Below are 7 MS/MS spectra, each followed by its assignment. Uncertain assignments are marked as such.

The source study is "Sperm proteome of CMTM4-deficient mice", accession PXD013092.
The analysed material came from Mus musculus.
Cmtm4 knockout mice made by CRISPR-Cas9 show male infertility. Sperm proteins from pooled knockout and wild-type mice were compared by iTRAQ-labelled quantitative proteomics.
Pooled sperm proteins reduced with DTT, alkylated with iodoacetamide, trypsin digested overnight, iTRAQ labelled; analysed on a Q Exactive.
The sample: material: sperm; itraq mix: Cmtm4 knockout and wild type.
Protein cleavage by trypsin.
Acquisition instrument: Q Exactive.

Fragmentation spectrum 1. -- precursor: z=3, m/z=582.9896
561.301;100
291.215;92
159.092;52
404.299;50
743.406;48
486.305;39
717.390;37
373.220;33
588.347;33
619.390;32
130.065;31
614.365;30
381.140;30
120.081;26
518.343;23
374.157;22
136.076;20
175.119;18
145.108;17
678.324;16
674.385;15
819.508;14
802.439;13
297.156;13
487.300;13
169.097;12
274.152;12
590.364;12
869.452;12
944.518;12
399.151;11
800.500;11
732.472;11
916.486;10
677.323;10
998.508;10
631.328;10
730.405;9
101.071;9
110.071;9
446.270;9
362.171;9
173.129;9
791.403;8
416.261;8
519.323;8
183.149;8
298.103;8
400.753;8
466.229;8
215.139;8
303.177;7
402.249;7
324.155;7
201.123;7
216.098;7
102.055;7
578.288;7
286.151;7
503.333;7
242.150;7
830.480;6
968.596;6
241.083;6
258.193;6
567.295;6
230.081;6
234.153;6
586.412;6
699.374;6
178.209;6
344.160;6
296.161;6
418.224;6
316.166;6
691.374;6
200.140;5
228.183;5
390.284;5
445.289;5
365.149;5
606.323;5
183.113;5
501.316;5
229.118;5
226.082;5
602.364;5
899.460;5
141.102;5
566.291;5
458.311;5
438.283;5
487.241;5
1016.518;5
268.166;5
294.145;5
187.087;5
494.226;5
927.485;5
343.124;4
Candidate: (itraq4)-STLDIQNLETAIQR at M+1 [0.99]
Ions assigned: y(1)+ +R 175.119, y(2)+ +Q 303.177, y(3)+ +I 416.261, y(4)+ +A 487.300, y(5)+ +T 588.347, y(6)+ +E 717.390, y(7)+ +L 830.480, y(8)+ +N 944.518, b(3)+ +(itraq4)-STL 446.270, b(4)+ +D 561.301, b(5)+ +I 674.385, b(6)+ +Q 802.439, b(7)+ +N 916.486, y(2)-NH3+ 286.151, y(6)-H2O+ 699.374, y(8)-NH3+ 927.485, b(7)-NH3+ 899.460, immonium Q 101.071, immonium E 102.055, whole tag 145.108

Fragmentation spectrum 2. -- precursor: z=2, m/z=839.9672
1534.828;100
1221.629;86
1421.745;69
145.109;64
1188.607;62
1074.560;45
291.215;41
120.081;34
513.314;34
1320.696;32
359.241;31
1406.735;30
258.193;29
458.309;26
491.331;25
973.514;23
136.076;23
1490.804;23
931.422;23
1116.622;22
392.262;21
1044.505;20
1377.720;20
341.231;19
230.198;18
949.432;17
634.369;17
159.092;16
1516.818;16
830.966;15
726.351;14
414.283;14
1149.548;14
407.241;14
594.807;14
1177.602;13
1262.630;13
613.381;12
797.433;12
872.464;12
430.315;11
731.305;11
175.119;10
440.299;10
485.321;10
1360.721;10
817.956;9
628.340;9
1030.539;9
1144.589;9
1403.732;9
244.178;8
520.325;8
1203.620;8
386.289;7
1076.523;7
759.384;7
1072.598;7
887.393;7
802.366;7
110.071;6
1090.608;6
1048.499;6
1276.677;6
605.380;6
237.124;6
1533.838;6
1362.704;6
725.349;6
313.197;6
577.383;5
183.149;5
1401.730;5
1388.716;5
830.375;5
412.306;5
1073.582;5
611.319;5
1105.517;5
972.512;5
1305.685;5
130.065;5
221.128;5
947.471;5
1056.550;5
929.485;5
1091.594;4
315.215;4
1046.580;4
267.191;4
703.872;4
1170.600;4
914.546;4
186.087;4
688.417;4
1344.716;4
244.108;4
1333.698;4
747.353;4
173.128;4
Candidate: (itraq4)-LTVFTTLMDVTK(itraq4) with a sodium ion in place of a proton (+21.982 Da) (unlocalised) [0.90]
Ions assigned: y(1)+ +K(itraq4) 291.215, y(2)+ +T 392.262, y(3)+ +V 491.331, y(4)+ +D(na) 628.340, y(5)+ +M 759.384, y(6)+ +L 872.464, y(7)+ +T 973.514, y(8)+ +T 1074.560, y(9)+ +F 1221.629, y(9)++ 611.319, y(10)+ +V 1320.696, y(11)+ +T 1421.745, b(1)+ +(itraq4)-L 258.193, b(2)+ +T 359.241, b(3)+ +V 458.309, b(4)+ +F 605.380, b(9)+ 1188.607, b(11)+ +VT 1388.716, y(8)-H2O+ 1056.550, y(9)-H2O+ 1203.620, y(11)-H2O+ 1403.732, b(2)-H2O+ 341.231, b(3)-H2O+ 440.299, b(5)-H2O+ 688.417, b(9)-H2O+ 1170.600, a(1)+ 230.198, a(3)+ 430.315, a(4)+ 577.383, a(11)+ 1360.721, prec-H2O++ 830.966, immonium F 120.081, whole tag 145.109

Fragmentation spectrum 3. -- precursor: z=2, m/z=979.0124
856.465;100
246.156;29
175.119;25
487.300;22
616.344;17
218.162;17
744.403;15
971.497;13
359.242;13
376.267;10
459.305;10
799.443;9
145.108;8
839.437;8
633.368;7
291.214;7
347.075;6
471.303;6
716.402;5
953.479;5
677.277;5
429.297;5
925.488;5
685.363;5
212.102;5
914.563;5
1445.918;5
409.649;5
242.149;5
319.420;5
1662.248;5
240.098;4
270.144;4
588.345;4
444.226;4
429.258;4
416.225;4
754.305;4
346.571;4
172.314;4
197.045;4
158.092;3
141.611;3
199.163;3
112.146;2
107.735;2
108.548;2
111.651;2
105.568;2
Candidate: (itraq4)-TLQEQLEN(deam)GPNTQLAR [0.90]
Ions assigned: y(1)+ +R 175.119, y(5)+ 588.345, y(7)+ +PN 799.443, y(8)+ +G 856.465, y(9)+ +N(deam) 971.497, b(1)+ +(itraq4)-T 246.156, b(2)+ +L 359.242, b(3)+ +Q 487.300, b(4)+ +E 616.344, b(5)+ +Q 744.403, y(1)-NH3+ 158.092, y(6)-NH3+ 685.363, y(8)-NH3+ 839.437, y(9)-H2O+ 953.479, a(1)+ 218.162, a(3)+ 459.305, a(5)+ 716.402, internal PN 212.102, internal LQ 242.149, whole tag 145.108

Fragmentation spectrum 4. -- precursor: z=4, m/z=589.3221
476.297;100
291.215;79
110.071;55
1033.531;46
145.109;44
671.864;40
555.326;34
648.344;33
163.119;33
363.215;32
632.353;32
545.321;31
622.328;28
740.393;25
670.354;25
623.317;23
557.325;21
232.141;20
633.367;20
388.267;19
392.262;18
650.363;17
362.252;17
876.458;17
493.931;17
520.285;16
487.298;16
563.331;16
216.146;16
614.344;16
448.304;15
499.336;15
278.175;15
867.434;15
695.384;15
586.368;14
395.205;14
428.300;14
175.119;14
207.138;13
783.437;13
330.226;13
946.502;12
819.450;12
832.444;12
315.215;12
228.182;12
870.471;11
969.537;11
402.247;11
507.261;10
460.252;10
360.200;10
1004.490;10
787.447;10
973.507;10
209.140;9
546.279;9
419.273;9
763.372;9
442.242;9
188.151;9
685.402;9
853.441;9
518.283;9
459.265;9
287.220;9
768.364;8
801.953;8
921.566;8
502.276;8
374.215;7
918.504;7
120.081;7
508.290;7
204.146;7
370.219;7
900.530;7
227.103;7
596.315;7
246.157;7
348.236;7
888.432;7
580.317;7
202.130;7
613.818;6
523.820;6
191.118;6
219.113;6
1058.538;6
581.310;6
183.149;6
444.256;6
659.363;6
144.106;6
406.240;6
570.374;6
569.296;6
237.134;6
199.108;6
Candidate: (itraq4)-AFLSSPEHVNRPINGN(deam)GK(itraq4)Q [0.55]; alternatively (itraq4)-AFLSSPEHVNRPINGNGK(itraq4)Q at M+1 [0.25]; alternatively (itraq4)-AFLSSPEHVNRPINGNGK(itraq4)Q(deam) [0.10]
Ions assigned for the first candidate: y(2)+ +K(itraq4)Q 419.273, y(5)+ +GN(deam)G 648.344, b(1)+ +(itraq4)-A 216.146, b(2)+ +F 363.215, b(3)+ +L 476.297, b(4)+ +S 563.331, b(5)+ +S 650.363, b(7)+ +PE 876.458, b(8)++ +H 507.261, b(10)++ +VN 613.818, b(12)++ +RP 740.393, b(12)+++ 493.931, y(2)-NH3+ 402.247, y(3)-NH3+ 459.265, b(4)-H2O+ 545.321, b(5)-H2O+ 632.353, a(1)+ 188.151, a(3)+ 448.304, internal VNR 370.219, internal GN(deam)GK(itraq4) 502.276, immonium H 110.071, immonium F 120.081, whole tag 145.109

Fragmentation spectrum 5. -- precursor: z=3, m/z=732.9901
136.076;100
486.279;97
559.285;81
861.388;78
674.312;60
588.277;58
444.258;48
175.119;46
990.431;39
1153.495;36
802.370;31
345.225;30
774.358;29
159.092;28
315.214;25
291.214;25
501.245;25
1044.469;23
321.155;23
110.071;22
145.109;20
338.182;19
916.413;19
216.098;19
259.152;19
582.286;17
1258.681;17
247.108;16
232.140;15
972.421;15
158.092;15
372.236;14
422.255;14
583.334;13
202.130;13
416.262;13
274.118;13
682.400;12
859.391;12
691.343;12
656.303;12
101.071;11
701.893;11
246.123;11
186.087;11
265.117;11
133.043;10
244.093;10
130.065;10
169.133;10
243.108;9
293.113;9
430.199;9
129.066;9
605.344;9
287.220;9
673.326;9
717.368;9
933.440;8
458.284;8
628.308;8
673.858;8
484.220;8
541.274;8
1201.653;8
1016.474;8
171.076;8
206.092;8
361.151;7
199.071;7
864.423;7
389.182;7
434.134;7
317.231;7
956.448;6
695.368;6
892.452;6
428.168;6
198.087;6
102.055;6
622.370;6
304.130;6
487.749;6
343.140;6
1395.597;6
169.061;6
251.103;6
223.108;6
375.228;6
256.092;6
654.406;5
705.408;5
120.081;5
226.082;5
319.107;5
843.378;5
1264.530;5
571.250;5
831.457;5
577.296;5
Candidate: (itraq4)-GLEDN(deam)QGGQYESWSYYR [0.95]
Ions assigned: y(1)+ +R 175.119, y(2)+ +Y 338.182, y(3)+ +Y 501.245, y(4)+ +S 588.277, y(5)+ +W 774.358, y(6)+ +S 861.388, y(7)+ +E 990.431, y(8)+ +Y 1153.495, y(11)+ +GGQ 1395.597, b(1)+ +(itraq4)-G 202.130, b(2)+ +L 315.214, b(3)+ +E 444.258, b(4)+ +D 559.285, b(5)+ +N(deam) 674.312, b(6)+ +Q 802.370, b(7)+ +G 859.391, b(8)+ +G 916.413, b(9)+ +Q 1044.469, y(1)-NH3+ 158.092, y(2)-NH3+ 321.155, y(3)-NH3+ 484.220, y(4)-NH3+ 571.250, y(6)-H2O+ 843.378, y(7)-H2O+ 972.421, y(9)-NH3+ 1264.530, b(4)-H2O+ 541.274, b(5)-H2O+ 656.303, a(2)+ 287.220, a(3)+ 416.262, a(9)+ 1016.474, internal QG 186.087, internal N(deam)Q-CO 216.098, internal SY-CO 223.108, internal QGG 243.108, internal N(deam)Q 244.093, internal SW-CO 246.123, internal SY 251.103, internal YE-CO 265.117, internal SW 274.118, internal YE 293.113, internal SWS-H2O 343.140, internal SWS 361.151, immonium Q 101.071, immonium E 102.055, immonium Y 136.076, immonium W 159.092, whole tag 145.109

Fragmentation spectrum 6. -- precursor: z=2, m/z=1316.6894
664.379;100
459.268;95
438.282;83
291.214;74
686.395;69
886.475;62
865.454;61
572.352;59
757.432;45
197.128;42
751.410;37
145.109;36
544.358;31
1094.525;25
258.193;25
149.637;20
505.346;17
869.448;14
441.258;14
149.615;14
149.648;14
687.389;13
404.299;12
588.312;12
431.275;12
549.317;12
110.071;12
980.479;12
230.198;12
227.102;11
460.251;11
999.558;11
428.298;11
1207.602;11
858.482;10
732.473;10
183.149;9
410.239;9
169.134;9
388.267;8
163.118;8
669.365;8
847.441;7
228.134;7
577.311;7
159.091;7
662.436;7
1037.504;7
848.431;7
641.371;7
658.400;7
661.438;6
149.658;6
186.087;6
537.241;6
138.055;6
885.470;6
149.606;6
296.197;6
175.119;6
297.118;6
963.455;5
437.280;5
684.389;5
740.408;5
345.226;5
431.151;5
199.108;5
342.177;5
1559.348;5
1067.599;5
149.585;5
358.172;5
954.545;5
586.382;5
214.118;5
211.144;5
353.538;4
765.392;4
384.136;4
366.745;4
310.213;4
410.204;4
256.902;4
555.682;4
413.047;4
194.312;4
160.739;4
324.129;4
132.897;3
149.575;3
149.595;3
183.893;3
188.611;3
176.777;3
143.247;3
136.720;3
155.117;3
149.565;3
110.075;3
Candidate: (itraq4)-ISNINAEIQQGLLGGN(deam)NSPEFK(itraq4) [0.98]
Ions assigned: y(1)+ +K(itraq4) 291.214, y(2)+ +F 438.282, y(4)+ +PE 664.379, y(5)+ +S 751.410, y(6)+ +N 865.454, y(7)+ +N(deam) 980.479, y(8)+ +G 1037.504, y(9)+ +G 1094.525, y(10)+ +L 1207.602, b(1)+ +(itraq4)-I 258.193, b(2)+ +S 345.226, b(3)+ +N 459.268, b(4)+ +I 572.352, b(5)+ +N 686.395, b(6)+ +A 757.432, b(7)+ +E 886.475, b(8)+ +I 999.558, y(3)-H2O+ 549.317, y(6)-H2O+ 847.441, y(6)-NH3+ 848.431, y(7)-NH3+ 963.455, b(3)-H2O+ 441.258, b(5)-NH3+ 669.365, b(6)-NH3+ 740.408, b(7)-NH3+ 869.448, a(1)+ 230.198, a(3)+ 431.275, a(4)+ 544.358, a(5)+ 658.400, a(7)+ 858.482, internal NA 186.087, internal PE-CO 199.108, internal PE 227.102, internal NI 228.134, internal NIN 342.177, whole tag 145.109

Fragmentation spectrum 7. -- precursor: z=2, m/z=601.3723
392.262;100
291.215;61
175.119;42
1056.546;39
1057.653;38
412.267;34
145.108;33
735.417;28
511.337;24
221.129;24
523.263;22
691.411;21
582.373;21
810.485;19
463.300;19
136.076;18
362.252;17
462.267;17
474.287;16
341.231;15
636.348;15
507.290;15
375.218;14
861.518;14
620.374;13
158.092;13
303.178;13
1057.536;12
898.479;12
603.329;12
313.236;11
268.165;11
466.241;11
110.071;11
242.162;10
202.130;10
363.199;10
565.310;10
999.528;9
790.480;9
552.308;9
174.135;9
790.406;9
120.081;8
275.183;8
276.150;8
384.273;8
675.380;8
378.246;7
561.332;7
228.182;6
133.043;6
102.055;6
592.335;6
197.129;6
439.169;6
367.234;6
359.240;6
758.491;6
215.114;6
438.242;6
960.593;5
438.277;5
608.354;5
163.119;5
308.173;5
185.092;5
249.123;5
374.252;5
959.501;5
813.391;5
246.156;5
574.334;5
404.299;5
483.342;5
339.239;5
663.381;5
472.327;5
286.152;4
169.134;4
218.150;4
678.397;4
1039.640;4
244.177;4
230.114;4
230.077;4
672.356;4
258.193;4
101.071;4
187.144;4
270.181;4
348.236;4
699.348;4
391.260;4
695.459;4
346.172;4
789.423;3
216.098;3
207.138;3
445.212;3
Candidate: (itraq4)-PVAVALDTK(itraq4) [0.99]
Ions assigned: y(1)+ +K(itraq4) 291.215, y(2)+ +T 392.262, y(3)+ +D 507.290, y(4)+ +L 620.374, y(5)+ +A 691.411, y(6)+ +V 790.480, y(7)+ +A 861.518, y(8)+ +V 960.593, b(1)+ +(itraq4)-P 242.162, b(2)+ +V 341.231, b(3)+ +A 412.267, b(4)+ +V 511.337, b(5)+ +A 582.373, b(6)+ +L 695.459, b(7)+ +D 810.485, y(2)-H2O+ 374.252, a(2)+ 313.236, a(3)+ 384.273, a(4)+ 483.342, internal VAV 270.181, whole tag 145.108